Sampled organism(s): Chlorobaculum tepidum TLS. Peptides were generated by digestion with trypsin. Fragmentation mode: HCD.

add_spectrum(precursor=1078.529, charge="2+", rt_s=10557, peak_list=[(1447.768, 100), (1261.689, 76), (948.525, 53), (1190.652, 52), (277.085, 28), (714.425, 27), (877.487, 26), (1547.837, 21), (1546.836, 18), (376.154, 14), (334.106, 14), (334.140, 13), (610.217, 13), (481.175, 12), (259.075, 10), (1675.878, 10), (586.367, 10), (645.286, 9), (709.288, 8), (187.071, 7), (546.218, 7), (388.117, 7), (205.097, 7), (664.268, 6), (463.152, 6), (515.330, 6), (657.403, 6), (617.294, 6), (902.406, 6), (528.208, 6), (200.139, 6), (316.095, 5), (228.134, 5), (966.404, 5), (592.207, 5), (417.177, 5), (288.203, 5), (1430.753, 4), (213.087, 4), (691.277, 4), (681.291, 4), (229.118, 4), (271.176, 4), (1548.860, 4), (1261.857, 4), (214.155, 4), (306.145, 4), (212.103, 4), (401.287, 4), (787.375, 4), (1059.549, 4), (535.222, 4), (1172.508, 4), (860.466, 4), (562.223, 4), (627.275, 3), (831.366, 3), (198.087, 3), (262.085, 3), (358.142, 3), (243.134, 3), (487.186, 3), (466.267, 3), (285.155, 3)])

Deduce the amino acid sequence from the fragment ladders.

Precursor record: m/z 1078.529 | charge 2+ | neutral mass 2155.043 Da.

y ions: C-terminus first, starting mass water plus a proton (19.018):
y2 288.203: +269.185 = a mass that would fit L/I + R
y3 401.287: +113.084 = L/I
y4 515.330: +114.043 = N
y5 586.367: +71.037 = A
y6 657.403: +71.036 = A
y7 714.425: +57.022 = G
y8 877.487: +163.062 = Y
y9 948.525: +71.038 = A
y11 1190.652: +242.127 = a mass that would fit E + L/I, or K + N
y12 1261.689: +71.037 = A
y13 1447.768: +186.079 = W
y14 1546.836: +99.068 = V
y15 1675.878: +129.042 = E
Last y -> MH+ (whole peptide): 480.17 = unidentified residues

With a proton (1.007) as the starting point, the b ladder from the N-terminus reads:
b2 205.097: +204.090 = a mass that would fit F + G
b3 334.140: +129.043 = E
b4 481.175: +147.035 = M(+15.99)
b5 610.217: +129.042 = E
b6 709.288: +99.071 = V
b8 966.404: +257.116 = a mass that would fit A + W, or E + Q

These steps get as far as [204.090]EM(+15.99)EVWA[242.127]AYGAANL[269.185], leaving the gaps open. Mass does not tell L from I, so L stands for either.

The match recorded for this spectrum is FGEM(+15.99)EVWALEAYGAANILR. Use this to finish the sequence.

204.090 = FG (calculated 204.090)
242.127 = LE (calculated 242.127)
269.185 = LR (calculated 269.185)
Peptide mass: 2155.041 Da (calculated).

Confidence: 0.99
Explained peaks: 187.071 = int GE | 200.139 = int NI-CO | 205.097 = b2 | 228.134 = int NI | 229.118 = int EV | 243.134 = int LE | 259.075 = int EM(+15.99)-H2O | 271.176 = y2-NH3 | 277.085 = int EM(+15.99) | 288.203 = y2 | 306.145 = a3 | 316.095 = int GEM(+15.99)-H2O | 334.106 = int GEM(+15.99) | 334.140 = b3 | 358.142 = int M(+15.99)EV-H2O | 376.154 = int M(+15.99)EV | 401.287 = y3 | 417.177 = b4-CH4SO | 463.152 = int GEM(+15.99)E | 481.175 = b4 | 515.330 = y4 | 546.218 = b5-CH4SO | 586.367 = y5 | 592.207 = b5-H2O | 610.217 = b5 | 645.286 = b6-CH4SO | 657.403 = y6 | 681.291 = a6 | 691.277 = b6-H2O | 709.288 = b6 | 714.425 = y7 | 831.366 = b7-CH4SO | 860.466 = y8-NH3 | 877.487 = y8 | 902.406 = b8-CH4SO | 948.525 = y9 | 966.404 = b8 | 1059.549 = y10-H2O | 1190.652 = y11 | 1261.689 = y12 | 1430.753 = y13-NH3 | 1447.768 = y13 | 1546.836 = y14 | 1547.837 = y14 13C | 1675.878 = y15